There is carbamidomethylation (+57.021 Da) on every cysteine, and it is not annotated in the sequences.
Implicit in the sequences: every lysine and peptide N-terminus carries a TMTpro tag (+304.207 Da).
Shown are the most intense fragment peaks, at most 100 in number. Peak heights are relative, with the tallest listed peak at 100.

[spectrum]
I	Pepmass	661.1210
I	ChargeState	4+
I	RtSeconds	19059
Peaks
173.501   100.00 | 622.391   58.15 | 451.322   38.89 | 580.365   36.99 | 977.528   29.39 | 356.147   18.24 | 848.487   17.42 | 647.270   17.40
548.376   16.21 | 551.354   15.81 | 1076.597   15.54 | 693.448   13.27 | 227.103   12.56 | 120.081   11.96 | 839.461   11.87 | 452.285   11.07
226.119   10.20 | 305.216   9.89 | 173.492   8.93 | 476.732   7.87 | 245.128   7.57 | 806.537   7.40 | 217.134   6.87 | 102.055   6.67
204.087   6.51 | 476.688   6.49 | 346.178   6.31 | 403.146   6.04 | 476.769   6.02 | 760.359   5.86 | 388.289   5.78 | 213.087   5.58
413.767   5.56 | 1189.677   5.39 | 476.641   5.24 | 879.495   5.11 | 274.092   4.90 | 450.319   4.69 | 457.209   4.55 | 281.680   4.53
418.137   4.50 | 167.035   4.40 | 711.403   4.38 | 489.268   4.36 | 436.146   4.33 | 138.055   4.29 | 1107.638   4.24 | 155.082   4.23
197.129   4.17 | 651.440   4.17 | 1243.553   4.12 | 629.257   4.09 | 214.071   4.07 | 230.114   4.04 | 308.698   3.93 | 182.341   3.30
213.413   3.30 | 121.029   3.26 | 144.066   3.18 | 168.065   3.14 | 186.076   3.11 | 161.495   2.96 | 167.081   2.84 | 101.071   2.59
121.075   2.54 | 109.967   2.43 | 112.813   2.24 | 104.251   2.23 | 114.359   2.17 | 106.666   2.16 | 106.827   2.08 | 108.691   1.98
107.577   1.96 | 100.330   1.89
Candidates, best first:
#1 FVAPEEVLPFTEGDILEK, probability 0.99
Modifications: only the fixed ones | Calculated mass: 2640.4548 Da | Error: +0.0 ppm | Protein: Translation initiation factor eIF2B subunit beta (Eif2b2, Q99LD9) | Position in protein: 288-305 | Species: Mus musculus | Residues the ladder does not order: P4-E5, P9-D14
Assigned peaks: {"b3": 622.391, "y1": 451.322, "y2": 580.365, "b6": 977.528, "int PEE": 356.147, "b5": 848.487, "int PFTEGD": 647.270, "b2": 551.354, "b7": 1076.597, "y3": 693.448, "Imm-F": 120.081, "b1": 452.285, "tag ion": 305.216, "y4": 806.537, "Imm-E": 102.055, "int PFT": 346.178, "int TEGD": 403.146, "b8": 1189.677, "y2-H2O^2": 281.680}

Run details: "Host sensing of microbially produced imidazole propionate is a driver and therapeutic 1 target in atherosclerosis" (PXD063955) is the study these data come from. Species: Mus musculus. Protease: trypsin. Peptides were fragmented with HCD and the spectra were recorded on Orbitrap Fusion.